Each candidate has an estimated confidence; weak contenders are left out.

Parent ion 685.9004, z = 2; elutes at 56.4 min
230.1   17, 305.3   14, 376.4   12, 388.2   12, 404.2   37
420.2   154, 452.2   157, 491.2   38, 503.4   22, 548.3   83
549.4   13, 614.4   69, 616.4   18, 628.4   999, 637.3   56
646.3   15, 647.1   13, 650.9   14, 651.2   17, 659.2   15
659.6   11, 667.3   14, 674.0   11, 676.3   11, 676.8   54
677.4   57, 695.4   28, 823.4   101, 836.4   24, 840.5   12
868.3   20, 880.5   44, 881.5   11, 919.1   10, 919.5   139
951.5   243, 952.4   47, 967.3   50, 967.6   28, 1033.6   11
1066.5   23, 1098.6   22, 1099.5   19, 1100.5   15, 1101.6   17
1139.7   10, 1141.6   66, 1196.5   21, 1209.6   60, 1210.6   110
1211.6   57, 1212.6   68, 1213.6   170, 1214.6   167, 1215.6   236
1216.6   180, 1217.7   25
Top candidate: [+304.2071]-DAGFQK[+304.2071]P
Confidence in the match: very high, 99%
PTMs: a TMTpro tag on the N-terminus and a TMTpro tag on K6; Precursor mass error: +0.8 ppm; Intensity explained: 45%; Bonds covered: 4 of 6; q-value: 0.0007; Measured neutral mass: 1369.786 Da; Order not fixed by the main ion series: G3-F4, Q5-K6
Identified fragments: 420.2 -> b1, 491.2 -> b2, 548.3 -> b3 or y2, 628.4 -> b6++, 676.8 -> p-H2O++, 695.4 -> b4, 823.4 -> b5 or y4, 880.5 -> y5, 881.5 -> y5 M+1, 951.5 -> y6, 952.4 -> y6 M+1

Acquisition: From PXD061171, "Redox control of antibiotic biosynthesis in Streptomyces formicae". Sample species: Streptomyces formicae. Digestion of the proteins employed trypsin. Instrument used: Orbitrap Eclipse. Fragmentation used: CID. Expect fragment mass errors of up to 0.5 m/z.